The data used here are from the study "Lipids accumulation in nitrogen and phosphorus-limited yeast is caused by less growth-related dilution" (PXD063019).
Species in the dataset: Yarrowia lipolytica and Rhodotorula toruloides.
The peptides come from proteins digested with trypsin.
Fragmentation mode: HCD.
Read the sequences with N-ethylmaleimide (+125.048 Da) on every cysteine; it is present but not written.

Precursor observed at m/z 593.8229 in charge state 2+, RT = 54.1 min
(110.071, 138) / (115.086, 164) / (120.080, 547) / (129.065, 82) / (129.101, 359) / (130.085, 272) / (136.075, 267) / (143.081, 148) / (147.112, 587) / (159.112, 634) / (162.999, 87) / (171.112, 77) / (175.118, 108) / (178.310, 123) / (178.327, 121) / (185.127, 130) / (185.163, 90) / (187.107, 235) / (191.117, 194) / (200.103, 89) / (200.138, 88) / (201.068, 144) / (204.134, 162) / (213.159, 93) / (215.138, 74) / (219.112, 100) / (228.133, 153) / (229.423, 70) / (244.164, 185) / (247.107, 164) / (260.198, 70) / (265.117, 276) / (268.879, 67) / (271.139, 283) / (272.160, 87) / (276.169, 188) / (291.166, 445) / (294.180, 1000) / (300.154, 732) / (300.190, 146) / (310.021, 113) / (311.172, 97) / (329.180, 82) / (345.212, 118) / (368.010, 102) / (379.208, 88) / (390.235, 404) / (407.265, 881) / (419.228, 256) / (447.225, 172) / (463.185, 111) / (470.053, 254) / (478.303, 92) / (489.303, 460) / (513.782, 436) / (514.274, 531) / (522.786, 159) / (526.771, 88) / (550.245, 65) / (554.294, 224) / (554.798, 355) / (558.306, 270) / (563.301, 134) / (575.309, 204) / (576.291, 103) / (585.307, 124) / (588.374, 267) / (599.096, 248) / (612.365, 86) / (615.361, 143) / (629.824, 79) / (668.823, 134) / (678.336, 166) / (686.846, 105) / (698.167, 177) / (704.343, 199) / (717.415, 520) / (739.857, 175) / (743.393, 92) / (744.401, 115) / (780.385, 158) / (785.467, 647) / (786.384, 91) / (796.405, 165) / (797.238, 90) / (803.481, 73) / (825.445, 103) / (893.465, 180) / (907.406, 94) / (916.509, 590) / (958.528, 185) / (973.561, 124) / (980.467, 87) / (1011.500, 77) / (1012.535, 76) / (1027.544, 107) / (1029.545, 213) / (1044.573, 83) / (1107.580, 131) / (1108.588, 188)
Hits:
1. AAQMGLHALFK	0.99
Mods: none | Theoretical neutral mass: 1185.6328 Da | Intensity explained: 39% | Backbone bonds with an ion: 9 of 10
Ion assignments: 147.112 [y1], 294.180 [y2], 407.265 [y3], 478.303 [y4], 615.361 [y5], 785.467 [y7], 916.509 [y8], 1044.573 [y9], 522.786 [y9^2+], 558.306 [y10^2+], 143.081 [b2], 271.139 [b3], 780.385 [b8], 893.465 [b9], 129.101 [y1-H2O], 130.085 [y1-NH3], 276.169 [y2-H2O], 390.235 [y3-NH3], 1027.544 [y9-NH3], 514.274 [y9-NH3^2+], 115.086 [a2], 585.307 [p-NH3^2+], 379.208 [internal GLHA], 110.071 [immonium H], 120.080 [immonium F]